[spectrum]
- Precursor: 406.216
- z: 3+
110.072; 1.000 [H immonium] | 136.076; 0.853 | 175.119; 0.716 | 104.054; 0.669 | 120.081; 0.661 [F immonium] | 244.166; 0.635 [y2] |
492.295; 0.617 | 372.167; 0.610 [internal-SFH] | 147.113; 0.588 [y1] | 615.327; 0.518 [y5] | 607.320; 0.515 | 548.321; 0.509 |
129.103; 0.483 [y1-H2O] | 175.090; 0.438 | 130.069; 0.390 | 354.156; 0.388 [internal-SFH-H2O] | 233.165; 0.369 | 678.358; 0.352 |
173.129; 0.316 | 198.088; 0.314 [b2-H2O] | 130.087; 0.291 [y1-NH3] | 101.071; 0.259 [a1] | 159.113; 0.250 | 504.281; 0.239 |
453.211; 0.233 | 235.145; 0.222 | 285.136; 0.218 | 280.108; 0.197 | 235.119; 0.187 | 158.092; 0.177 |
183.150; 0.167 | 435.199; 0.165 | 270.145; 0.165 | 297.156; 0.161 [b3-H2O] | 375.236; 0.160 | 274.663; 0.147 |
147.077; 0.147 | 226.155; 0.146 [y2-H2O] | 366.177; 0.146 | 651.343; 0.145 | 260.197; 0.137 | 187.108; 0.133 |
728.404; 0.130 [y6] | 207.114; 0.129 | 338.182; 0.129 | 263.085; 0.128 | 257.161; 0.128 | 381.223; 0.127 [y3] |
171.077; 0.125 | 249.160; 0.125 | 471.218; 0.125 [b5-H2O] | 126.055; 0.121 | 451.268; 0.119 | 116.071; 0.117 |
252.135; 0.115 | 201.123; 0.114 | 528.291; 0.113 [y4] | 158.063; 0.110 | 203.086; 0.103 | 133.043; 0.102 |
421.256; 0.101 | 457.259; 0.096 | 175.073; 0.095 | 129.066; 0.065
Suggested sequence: QSVSSLSFHPK
How sure: 0.99
Modified residues: none | Monoisotopic mass: 1215.6248 Da | Bond coverage: 6 of 10 | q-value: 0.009 | Protein: Small nucleolar ribonucleoprotein complex subunit (NCU03018, Q7SGZ8) | Position in protein: 282-292 | Taxon: Neurospora crassa | Residues whose order the peaks leave open: Q1-S5

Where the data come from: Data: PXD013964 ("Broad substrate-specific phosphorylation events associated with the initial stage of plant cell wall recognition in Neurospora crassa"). Source organism: Neurospora crassa. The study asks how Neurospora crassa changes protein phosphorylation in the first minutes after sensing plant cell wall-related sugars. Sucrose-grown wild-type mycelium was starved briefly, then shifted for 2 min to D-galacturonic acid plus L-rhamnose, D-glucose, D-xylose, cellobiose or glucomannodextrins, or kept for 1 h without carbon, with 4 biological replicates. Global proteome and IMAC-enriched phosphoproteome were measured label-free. The sample: strain: FGSC 2489; genotype: wild type; medium: Vogel's salts, pre-grown on 2% sucrose; treatment: cellobiose; dose: 0.5%; time: 2 minute. Proteins were cut into peptides with trypsin. What were the spectra measured on? Q Exactive.